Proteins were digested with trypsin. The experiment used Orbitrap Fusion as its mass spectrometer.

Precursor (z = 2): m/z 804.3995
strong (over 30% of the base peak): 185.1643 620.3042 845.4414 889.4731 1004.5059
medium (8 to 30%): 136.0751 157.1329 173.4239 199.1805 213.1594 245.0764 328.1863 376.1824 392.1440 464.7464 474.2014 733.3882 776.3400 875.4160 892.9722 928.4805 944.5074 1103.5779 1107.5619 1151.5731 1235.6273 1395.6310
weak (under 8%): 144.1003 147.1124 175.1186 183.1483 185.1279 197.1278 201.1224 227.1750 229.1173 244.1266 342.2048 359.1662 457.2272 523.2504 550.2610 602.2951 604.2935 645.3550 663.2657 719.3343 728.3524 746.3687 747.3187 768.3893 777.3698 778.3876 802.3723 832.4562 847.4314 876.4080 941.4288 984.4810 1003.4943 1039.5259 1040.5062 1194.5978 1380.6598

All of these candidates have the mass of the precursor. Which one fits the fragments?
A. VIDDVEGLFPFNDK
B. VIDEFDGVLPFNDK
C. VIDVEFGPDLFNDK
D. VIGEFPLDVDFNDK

Choose B, VIDEFDGVLPFNDK. b and y ions matched to peaks: 8 for A, 16 for B, 6 for C and 5 for D.

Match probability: 0.99
Peak annotations:
147.1124  y1
185.1643  a2
201.1224  int(ID-28)
213.1594  b2
229.1173  int(ID)
244.1266  y2-18
245.0764  int(DE)
328.1863  b3
376.1824  y3
392.1440  int(DEF)
457.2272  b4
474.2014  int(PFND)
523.2504  y4
602.2951  y5-18
604.2935  b5
620.3042  y5
733.3882  y6
776.3400  b7
832.4562  y7
875.4160  b8
889.4731  y8
1004.5059  y9
1151.5731  y10
1395.6310  y12